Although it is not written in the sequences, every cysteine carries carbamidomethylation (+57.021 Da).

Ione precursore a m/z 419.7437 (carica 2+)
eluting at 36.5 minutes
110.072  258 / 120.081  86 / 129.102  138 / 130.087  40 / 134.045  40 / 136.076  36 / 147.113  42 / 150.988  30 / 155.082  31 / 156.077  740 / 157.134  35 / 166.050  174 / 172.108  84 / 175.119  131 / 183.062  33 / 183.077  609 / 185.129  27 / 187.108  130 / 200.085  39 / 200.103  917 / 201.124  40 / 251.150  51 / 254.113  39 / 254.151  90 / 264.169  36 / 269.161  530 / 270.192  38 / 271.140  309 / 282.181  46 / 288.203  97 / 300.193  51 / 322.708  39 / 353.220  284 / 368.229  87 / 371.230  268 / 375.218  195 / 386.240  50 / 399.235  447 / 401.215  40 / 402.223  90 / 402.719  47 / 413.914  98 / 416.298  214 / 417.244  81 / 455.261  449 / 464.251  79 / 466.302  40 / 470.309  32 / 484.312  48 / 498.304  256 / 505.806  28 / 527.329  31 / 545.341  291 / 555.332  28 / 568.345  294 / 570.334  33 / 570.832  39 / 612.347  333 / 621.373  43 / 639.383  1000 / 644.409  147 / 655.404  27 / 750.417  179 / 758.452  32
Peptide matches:
#1 AQAISVLH: 0.99
Mods: none
Molecular formula: C37H63N11O11
Precursor mass error: +2.4 ppm
Bond coverage: 6 of 7
Observed mass: 837.473 Da
Order not fixed by the main ion series: A1-Q2
Fragment annotation:
| m/z | ion |
|---|---|
| 639.38 | y6 |
| 200.10 | b2 |
| 156.08 | y1 |
| 183.08 | b2-17 |
| 269.16 | y2 |
| 455.26 | y4 |
| 271.14 | b3 |
| 568.35 | y5 |
| 371.23 | int AISV |
| 110.07 | H immonium |
| 375.22 | y7-18(2+) |
| 750.42 | y7-17 |
| 187.11 | int SV |
| 368.23 | y3 |
| 172.11 | a2 |
| 251.15 | y2-18 |
| 300.19 | int ISV |
| 282.18 | int ISV-18 |
| 621.37 | y6-18 |
| 201.12 | int IS |
| 254.11 | b3-17 |
| 157.13 | int AI-28 |
| 185.13 | int AI |

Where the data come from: The material is from Homo sapiens. Frag. method: HCD.